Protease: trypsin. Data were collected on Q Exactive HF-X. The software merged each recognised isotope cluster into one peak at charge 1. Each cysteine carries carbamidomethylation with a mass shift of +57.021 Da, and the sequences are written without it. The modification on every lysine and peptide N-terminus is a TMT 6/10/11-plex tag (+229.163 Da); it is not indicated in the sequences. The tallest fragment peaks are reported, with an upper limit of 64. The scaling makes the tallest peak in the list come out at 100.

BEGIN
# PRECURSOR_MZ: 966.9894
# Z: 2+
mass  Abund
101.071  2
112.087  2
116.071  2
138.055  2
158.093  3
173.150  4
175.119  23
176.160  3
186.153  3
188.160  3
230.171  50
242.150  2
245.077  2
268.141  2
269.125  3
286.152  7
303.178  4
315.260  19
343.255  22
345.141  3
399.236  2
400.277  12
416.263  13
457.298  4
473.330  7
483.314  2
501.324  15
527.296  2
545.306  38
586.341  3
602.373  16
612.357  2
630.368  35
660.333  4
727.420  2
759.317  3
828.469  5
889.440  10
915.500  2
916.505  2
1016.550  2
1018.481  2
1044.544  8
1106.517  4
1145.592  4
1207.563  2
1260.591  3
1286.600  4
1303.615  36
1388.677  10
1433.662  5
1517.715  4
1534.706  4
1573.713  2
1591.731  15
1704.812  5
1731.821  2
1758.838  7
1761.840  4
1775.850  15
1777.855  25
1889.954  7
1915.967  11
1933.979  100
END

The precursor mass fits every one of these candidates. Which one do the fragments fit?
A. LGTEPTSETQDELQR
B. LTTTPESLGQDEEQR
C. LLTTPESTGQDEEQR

Result: A, LGTEPTSETQDELQR.

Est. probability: 99%
Interpreted peaks: intact tag 230.171, y4 545.306, y11 1303.615, b4 630.368, y1 175.119, b1 343.255, a1 315.260, a4 602.373, b3 501.324, y3 416.263, b2 400.277, b11 1388.677, y7 889.440, b8 1044.544, a3 473.330, y2-17 286.152, b6 828.469, b12 1517.715, b9 1145.592, y5 660.333, y11-17 1286.600, y2 303.178, y1-17 158.093, TQD internal 345.141, b4-18 612.357, imm. R-17 112.087, imm. Q 101.071, a8 1016.550, y3-17 399.236, b3-18 483.314, b7+i 916.505, LQ internal 242.150, y8 1018.481, b7 915.500, y14-17 1573.713, b5 727.420, DE internal 245.077, y4-18 527.296